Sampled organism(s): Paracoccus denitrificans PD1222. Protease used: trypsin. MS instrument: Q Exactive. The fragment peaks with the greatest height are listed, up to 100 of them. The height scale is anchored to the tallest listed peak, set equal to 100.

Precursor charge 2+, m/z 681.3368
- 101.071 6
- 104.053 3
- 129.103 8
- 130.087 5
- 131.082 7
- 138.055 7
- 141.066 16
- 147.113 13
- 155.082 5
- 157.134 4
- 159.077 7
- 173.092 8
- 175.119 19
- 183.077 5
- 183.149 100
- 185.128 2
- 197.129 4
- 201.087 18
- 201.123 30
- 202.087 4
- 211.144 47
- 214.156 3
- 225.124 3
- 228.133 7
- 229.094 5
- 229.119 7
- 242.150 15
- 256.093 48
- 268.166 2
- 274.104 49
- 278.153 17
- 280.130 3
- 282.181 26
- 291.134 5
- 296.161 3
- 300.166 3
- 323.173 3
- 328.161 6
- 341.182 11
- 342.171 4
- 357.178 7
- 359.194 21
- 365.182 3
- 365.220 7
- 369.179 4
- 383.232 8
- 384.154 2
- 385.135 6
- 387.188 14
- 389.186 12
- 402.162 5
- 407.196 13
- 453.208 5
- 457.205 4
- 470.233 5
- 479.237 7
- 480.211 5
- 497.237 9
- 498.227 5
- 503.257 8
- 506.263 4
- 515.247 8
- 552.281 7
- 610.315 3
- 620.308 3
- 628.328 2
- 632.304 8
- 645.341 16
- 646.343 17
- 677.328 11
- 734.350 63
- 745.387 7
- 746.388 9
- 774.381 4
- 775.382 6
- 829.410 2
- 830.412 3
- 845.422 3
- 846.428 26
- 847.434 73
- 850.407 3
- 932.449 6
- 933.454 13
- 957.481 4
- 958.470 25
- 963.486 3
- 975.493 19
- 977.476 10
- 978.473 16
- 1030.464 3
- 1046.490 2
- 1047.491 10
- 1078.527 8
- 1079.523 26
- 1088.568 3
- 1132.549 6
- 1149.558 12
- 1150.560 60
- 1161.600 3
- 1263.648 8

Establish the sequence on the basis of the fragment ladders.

The neutral mass calculated from the precursor m/z 681.3368 and charge 2+ is 1360.659 Da.

y ladder, read from the C-terminal end, beginning with water plus a proton (19.018):
y1 147.113: +128.095 = K
y2 278.153: +131.040 = M
y3 407.196: +129.043 = E
y4 506.263: +99.067 = V
y5 620.308: +114.045 = N
y6 677.328: +57.020 = G
y7 734.350: +57.022 = G
y8 847.434: +113.084 = L/I
y9 975.493: +128.059 = Q
y10 1088.568: +113.075 = L/I
MH+ minus the last y ion: 273.10 = perhaps C(+57.02) + L/I, or S + W (order unknown)

From a start of one proton (1.007), the b ions read from the N-terminal end:
b2 159.077: +158.070 = perhaps A + S, or G + T (order unknown)
b3 274.104: +115.027 = D
b4 387.188: +113.084 = L/I
b5 515.247: +128.059 = Q
b6 628.328: +113.081 = L/I

These singly charged ions give only part of the sequence: {158.070}DLQLGGNVEMK. Leu and Ile weigh the same, so both are written L.

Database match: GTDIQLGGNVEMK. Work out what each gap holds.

The gap of 158.070 is GT, calculated 158.069.
Total: 1360.666 Da calculated, 1360.659 Da from the precursor.

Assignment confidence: fairly high, 90%
Peaks accounted for: 101.07 = Imm-Q | 104.05 = Imm-M | 129.10 = y1-H2O | 130.09 = y1-NH3 | 131.08 = a2 | 141.07 = b2-H2O | 147.11 = y1 | 159.08 = b2 | 228.13 = int LGG | 229.09 = int GGN | 256.09 = b3-H2O | 274.10 = b3 | 278.15 = y2 | 328.16 = int GGNV | 357.18 = int DIQ | 359.19 = a4 | 369.18 = b4-H2O | 387.19 = b4 | 389.19 = y3-H2O | 407.20 = y3 | 497.24 = b5-H2O | 506.26 = y4 | 515.25 = b5 | 610.32 = b6-H2O | 620.31 = y5 | 628.33 = b6 | 677.33 = y6 | 734.35 = y7 | 830.41 = y8-NH3 | 847.43 = y8 | 957.48 = y9-H2O | 958.47 = y9-NH3 | 975.49 = y9 | 1088.57 = y10